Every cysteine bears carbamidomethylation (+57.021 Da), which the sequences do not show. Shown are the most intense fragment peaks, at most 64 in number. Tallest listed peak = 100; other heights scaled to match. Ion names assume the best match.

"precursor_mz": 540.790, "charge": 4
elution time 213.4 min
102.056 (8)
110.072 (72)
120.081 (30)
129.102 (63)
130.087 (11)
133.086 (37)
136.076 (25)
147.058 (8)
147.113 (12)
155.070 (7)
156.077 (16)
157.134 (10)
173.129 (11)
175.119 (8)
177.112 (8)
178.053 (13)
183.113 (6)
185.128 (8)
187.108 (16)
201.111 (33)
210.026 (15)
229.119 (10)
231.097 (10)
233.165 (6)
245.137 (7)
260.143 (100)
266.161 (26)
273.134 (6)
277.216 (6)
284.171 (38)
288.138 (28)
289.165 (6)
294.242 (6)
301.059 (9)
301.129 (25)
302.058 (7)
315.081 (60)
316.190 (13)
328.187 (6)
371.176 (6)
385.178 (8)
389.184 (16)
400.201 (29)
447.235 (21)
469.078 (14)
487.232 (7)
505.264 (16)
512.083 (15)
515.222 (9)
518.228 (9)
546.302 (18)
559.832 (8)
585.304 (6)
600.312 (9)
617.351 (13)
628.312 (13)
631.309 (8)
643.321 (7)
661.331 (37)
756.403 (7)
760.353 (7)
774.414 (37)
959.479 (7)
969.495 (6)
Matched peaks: 147.113 is y1 | 284.171 is y2 | 447.235 is y3 | 546.302 is y4 | 661.331 is y5 | 774.414 is y6 | 288.138 is b2 | 389.184 is b3 | 518.228 is b4 | 631.309 is b5 | 760.353 is b6 | 959.479 is b8 | 129.102 is y1-H2O | 130.087 is y1-NH3 | 266.161 is y2-H2O | 643.321 is y5-H2O | 756.403 is y6-H2O | 371.176 is b3-H2O | 147.058 is a1 | 260.143 is a2 | 157.134 is int. AL-CO | 185.128 is int. AL | 229.119 is int. ID | 231.097 is int. TE | 273.134 is int. YH-CO | 301.129 is int. YH | 328.187 is int. IDV | 515.222 is int. DVYH | 102.056 is immonium E | 110.072 is immonium H | 136.076 is immonium Y
Proposed peptide: (carb)-MLTELEKALNSIIDVYHK
Estimated confidence: 0.99
Chemical formula: C96H158N24O30S
Calculated monoisotopic mass: 2159.1296 Da
Share of listed intensity explained: 59%
Backbone bonds with an ion: 12 of 17
From protein: Protein S100-A8 (S100A8, P05109)
Residues: 1-18
Taxon: Homo sapiens
Order not fixed by the main ion series: M1-L2, K7-A8, L9-I12

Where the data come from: The sample material stems from Homo sapiens. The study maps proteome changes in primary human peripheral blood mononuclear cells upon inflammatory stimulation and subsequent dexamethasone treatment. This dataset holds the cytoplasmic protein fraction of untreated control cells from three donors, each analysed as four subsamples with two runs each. The enzyme used for digestion was trypsin. Fragmented by HCD.